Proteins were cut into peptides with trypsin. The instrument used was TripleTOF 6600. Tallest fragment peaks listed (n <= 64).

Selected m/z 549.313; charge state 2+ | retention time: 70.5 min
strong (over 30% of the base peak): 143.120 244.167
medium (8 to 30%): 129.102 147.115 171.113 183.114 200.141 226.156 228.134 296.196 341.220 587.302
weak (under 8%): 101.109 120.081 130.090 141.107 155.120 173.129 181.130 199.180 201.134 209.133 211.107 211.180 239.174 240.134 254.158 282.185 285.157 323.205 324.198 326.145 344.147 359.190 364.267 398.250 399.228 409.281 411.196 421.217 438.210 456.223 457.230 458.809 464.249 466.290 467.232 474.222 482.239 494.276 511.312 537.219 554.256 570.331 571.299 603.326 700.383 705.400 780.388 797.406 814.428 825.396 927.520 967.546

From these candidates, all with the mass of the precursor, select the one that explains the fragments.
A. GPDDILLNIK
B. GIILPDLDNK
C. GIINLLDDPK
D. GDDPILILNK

Select C (GIINLLDDPK). Matched fragment ions of the b and y series: 1 for A, 4 for B, 9 for C and 1 for D.

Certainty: very high
Peak labels: 244.17 [y2], 143.12 [a2], 228.13 [int(IN)], 200.14 [int(IN-CO)], 129.10 [y1-H2O], 226.16 [y2-H2O], 171.11 [b2], 147.12 [y1], 341.22 [int(IIN)], 587.30 [y5], 474.22 [y4], 359.19 [y3], 814.43 [y7], 700.38 [y6], 457.23 [int(LLDD)], 797.41 [y7-NH3], 344.15 [int(LDD)], 101.11 [immonium K], 927.52 [y8]